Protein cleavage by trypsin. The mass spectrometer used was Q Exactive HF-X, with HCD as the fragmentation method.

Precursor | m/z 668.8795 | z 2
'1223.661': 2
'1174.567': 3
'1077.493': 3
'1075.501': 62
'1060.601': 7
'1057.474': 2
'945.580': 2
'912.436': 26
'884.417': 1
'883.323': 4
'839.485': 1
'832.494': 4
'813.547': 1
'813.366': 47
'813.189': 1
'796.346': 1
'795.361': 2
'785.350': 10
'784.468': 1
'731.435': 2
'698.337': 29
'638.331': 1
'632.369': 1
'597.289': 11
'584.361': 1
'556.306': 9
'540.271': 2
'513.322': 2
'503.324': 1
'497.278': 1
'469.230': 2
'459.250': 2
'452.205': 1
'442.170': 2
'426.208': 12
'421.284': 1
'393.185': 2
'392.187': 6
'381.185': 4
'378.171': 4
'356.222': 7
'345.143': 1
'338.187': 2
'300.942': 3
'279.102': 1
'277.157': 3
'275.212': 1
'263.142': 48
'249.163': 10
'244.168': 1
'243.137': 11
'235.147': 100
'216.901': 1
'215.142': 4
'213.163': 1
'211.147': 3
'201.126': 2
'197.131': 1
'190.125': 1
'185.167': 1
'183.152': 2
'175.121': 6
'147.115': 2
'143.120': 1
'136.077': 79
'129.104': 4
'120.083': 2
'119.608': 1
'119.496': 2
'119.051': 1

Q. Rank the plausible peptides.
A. {"IYDLTVEDLKK": "99%"}

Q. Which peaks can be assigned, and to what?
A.
y1-H2O	129.104
immonium Y	136.077
y1	147.115
a2	249.163
y2	275.212
b2	277.157
b3	392.187
y4	503.324
y5	632.369
y6	731.435
y7	832.494
y8	945.580
y9	1060.601
y10	1223.661
Probably mixed in: YVYVDTGAMYR/2 at m/z 669.32, with y1 175.121, b2 263.142, y2 338.187, b3 426.208, y3 469.230, y5 597.289, y6 698.337, y7 813.366, y8 912.436, y9 1075.501, y10 1174.567